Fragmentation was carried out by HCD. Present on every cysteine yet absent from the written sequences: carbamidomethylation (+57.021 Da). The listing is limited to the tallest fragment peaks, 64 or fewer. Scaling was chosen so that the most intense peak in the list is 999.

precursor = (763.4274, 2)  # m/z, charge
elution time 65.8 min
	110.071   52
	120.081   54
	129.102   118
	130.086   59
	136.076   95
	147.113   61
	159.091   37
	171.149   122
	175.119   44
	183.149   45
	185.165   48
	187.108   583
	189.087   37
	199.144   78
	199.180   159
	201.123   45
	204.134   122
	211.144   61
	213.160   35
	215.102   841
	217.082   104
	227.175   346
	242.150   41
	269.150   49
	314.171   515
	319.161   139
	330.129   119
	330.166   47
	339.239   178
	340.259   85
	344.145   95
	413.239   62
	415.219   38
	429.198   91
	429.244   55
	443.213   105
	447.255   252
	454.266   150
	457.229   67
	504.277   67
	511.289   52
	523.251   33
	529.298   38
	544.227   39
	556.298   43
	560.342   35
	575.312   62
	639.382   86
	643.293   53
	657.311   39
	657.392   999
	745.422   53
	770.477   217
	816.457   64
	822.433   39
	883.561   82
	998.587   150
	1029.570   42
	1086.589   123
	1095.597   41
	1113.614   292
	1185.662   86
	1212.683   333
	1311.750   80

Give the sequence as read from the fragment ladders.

The precursor at m/z 763.4274, charge 2+, has a neutral mass of 1524.840 Da.

y ions: C-terminus first, starting mass water plus a proton (19.018):
y1 147.113: +128.095 = K
y2 204.134: +57.021 = G
y3 319.161: +115.027 = D
y4 447.255: +128.094 = K
y5 560.342: +113.087 = L/I
y6 657.392: +97.050 = P
y7 770.477: +113.085 = L/I
y8 883.561: +113.084 = L/I
y9 998.587: +115.026 = D
y10 1113.614: +115.027 = D
y11 1212.683: +99.069 = V
y12 1311.750: +99.067 = V
End of the y ladder to MH+: 214.10 = a gap that may be D + V (this step gives no order)

With a proton (1.007) as the starting point, the b ladder from the N-terminus reads:
b2 215.102: +214.095 = a gap that may be D + V (this step gives no order)
b3 314.171: +99.069 = V
b4 413.239: +99.068 = V
b6 643.293: +230.054 = perhaps D + D

So far the sequence reads {214.095}VVDDLLPLKDGK, with masses in place of the unread parts. I and L are not distinguished.

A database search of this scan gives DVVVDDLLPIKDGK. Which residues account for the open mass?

The gap of 214.095 is DV, calculated 214.095.
Total: 1524.840 Da calculated, 1524.840 Da from the precursor.

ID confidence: 0.99
Peak annotations: y1-18 (129.102); y1-17 (130.086); y1 (147.113); int. VV-28 (171.149); int. LP-28 (183.149); a2 (187.108); int. VV (199.144); int. LL-28 (199.180); y2 (204.134); int. LP (211.144); b2 (215.102); int. LL (227.175); b3 (314.171); y3 (319.161); int. VDD (330.129); int. PIK (339.239); int. DDL (344.145); b4 (413.239); int. VVDD (429.198); y4-18 (429.244); int. VDDL (443.213); y4 (447.255); int. PIKD (454.266); int. DDLL (457.229); int. PIKDG (511.289); y5 (560.342); y6-18 (639.382); b6 (643.293); y6 (657.392); y7 (770.477); y8 (883.561); y9 (998.587); y10-18 (1095.597); y10 (1113.614); y11 (1212.683); y12 (1311.750)